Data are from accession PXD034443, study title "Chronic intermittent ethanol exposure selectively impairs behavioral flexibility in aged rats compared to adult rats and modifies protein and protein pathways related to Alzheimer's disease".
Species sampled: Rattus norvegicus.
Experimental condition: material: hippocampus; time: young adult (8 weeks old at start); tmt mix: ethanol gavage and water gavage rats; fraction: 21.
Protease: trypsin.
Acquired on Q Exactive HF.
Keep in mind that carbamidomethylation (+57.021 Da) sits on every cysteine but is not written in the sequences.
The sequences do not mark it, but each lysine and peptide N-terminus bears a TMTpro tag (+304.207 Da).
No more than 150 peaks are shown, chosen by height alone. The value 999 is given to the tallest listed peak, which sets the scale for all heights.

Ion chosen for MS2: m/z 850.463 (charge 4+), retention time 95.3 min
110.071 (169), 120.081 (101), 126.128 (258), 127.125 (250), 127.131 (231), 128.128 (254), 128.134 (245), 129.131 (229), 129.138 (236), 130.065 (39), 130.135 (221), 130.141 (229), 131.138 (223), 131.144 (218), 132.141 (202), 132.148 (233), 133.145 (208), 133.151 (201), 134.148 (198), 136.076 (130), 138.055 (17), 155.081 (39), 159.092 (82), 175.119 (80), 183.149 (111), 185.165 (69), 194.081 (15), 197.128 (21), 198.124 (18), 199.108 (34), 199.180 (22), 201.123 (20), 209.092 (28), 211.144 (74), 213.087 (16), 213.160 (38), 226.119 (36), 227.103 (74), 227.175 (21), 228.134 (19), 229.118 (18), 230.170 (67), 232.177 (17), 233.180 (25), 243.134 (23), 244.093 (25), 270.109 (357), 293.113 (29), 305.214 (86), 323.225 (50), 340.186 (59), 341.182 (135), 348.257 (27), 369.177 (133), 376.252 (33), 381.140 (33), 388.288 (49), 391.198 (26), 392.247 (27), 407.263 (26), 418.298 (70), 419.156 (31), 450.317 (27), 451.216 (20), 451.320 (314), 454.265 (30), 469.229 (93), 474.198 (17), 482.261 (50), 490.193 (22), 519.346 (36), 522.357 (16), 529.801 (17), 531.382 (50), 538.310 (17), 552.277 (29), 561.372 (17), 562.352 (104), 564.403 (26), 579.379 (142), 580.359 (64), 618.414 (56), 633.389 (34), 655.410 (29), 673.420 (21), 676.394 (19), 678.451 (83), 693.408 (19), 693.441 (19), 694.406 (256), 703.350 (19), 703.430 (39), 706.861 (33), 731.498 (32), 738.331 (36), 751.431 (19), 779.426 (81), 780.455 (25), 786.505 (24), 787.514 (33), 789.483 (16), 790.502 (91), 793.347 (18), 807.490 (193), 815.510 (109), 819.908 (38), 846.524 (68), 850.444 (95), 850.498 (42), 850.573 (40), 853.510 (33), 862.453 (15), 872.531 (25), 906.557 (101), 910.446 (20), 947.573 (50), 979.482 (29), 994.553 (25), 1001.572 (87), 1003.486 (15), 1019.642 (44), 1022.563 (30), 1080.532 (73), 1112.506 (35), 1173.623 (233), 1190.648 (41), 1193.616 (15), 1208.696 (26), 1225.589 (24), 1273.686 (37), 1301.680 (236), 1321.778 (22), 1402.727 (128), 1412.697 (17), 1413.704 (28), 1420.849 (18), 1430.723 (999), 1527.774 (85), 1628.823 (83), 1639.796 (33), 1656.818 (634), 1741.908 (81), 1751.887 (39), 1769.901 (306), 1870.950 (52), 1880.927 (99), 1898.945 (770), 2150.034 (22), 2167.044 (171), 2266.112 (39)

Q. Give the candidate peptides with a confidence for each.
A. ILFHGEGDQEPELEPGDVIIVLDQK, probability 99%

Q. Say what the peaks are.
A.
y1+: 451.32
y2+: 579.38
y3+: 694.41
y4+: 807.49
y5+: 906.56
y6+: 1019.64
b1+: 418.30
b2+: 531.38
b3+: 678.45
b4+: 815.51
b5+: 872.53
b6+: 1001.57
b7++: 529.80
b8+: 1173.62
b9+: 1301.68
b10+: 1430.72
b11+: 1527.77
b12+: 1656.82
b13+: 1769.90
b14+: 1898.95
y2-H2O+: 561.37
y2-NH3+: 562.35
y3-H2O+: 676.39
y4-H2O+: 789.48
b10-NH3+: 1413.70
b10-H2O++: 706.86
b12-NH3+: 1639.80
b12-H2O++: 819.91
b13-H2O+: 1751.89
b14-H2O+: 1880.93
b17-H2O+: 2150.03
a4+: 787.51
a9+: 1273.69
a10+: 1402.73
a12+: 1628.82
a13+: 1741.91
a14+: 1870.95
PG internal: 155.08
VI-CO internal: 185.17
EP-CO internal: 199.11
II-CO internal: 199.18
LD-CO internal: 201.12
EP-H2O internal: 209.09
VI internal: 213.16
EP internal: 227.10
II internal: 227.18
LD internal: 229.12
EL internal: 243.13
DQ internal: 244.09
PGD internal: 270.11
PEL internal: 340.19
PGDV internal: 369.18
EPEL internal: 469.23
PGDVI internal: 482.26
imm H: 110.07
imm F: 120.08
whole tag: 305.21
reporter: 126.13
reporter: 127.13
reporter: 127.13
reporter: 128.13
reporter: 128.13
reporter: 129.13
reporter: 129.14
reporter: 130.14
reporter: 130.14
reporter: 131.14
reporter: 131.14
reporter: 132.14
reporter: 132.15
reporter: 133.15
reporter: 133.15
reporter: 134.15

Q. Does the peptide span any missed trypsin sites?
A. Missed sites: 0.

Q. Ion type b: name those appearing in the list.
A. b1, b2, b3, b4, b5, b6, b7, b8, b9, b10, b11, b12, b13 and b14.

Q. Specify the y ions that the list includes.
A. y1, y2, y3, y4, y5 and y6.